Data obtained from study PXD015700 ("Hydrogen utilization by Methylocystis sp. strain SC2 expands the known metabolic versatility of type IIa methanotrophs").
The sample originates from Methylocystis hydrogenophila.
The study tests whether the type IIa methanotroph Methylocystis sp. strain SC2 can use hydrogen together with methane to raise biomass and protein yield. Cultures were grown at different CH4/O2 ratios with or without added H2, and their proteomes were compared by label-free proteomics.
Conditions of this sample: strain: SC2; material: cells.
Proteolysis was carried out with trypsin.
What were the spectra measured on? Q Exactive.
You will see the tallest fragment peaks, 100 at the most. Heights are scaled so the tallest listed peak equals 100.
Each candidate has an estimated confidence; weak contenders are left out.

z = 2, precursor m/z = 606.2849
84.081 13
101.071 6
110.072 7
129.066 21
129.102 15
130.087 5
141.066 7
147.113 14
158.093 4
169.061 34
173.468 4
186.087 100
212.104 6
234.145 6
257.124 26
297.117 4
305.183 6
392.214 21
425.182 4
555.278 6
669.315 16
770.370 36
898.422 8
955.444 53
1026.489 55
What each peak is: Imm-K-NH3 = 84.081, Imm-Q = 101.071, int. AG = 129.066, y1-H2O = 129.102, y1-NH3 = 130.087, y1 = 147.113, a2 = 158.093, b2-NH3 = 169.061, b2 = 186.087, y2 = 234.145, b3 = 257.124, b4-NH3 = 297.117, y3 = 305.183, y4 = 392.214, b5-NH3 = 425.182, y5 = 555.278, y6 = 669.315, y7 = 770.370, y8 = 898.422, y9 = 955.444, y10 = 1026.489
Best candidate: GQAGQTNYSASK
Conf.: 99%
Mods: none
Chemical formula: C49H78N16O20
Monoisotopic mass: 1210.5578 Da
Precursor mass error: -2.1 ppm
Matched intensity: 95%
Bond coverage: 10 of 11
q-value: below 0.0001
Order not shown by the fragments: G1-Q2